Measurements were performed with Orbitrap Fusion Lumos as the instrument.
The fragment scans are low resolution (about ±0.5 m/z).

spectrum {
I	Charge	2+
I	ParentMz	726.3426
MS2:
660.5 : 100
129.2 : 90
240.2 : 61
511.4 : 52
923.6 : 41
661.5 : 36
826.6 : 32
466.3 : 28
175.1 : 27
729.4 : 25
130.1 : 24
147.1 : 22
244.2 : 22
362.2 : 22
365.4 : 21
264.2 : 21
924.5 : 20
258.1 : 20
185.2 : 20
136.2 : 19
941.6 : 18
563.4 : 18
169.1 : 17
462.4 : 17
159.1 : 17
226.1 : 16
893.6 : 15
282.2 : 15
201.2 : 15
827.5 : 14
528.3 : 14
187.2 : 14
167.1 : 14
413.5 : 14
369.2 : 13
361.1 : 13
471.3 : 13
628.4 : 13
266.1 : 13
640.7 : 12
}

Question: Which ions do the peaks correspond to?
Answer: [(175.1, "y1 +R"), (369.2, "y3 +PP"), (466.3, "y4 +P"), (563.4, "y5 +P"), (660.5, "y6 +P"), (528.3, "b4"), (729.4, "y7-H3PO4"), (365.4, "y7-H3PO4++"), (826.6, "y8-H3PO4"), (923.6, "y9-H3PO4"), (511.4, "y9++ or b4-NH3"), (661.5, "y6 isotope")]

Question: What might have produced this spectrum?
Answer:
- (+42.01)-MEKPPS(+79.97)PPPPPR [0.98]

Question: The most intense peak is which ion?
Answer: The signal at m/z 660.5 is annotated y6: the last 6 residues (PPPPPR), charge 1+.

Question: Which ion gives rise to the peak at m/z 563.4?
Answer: m/z 563.4 is identified as y5, representing the last 5 residues (PPPPR), charge 1+.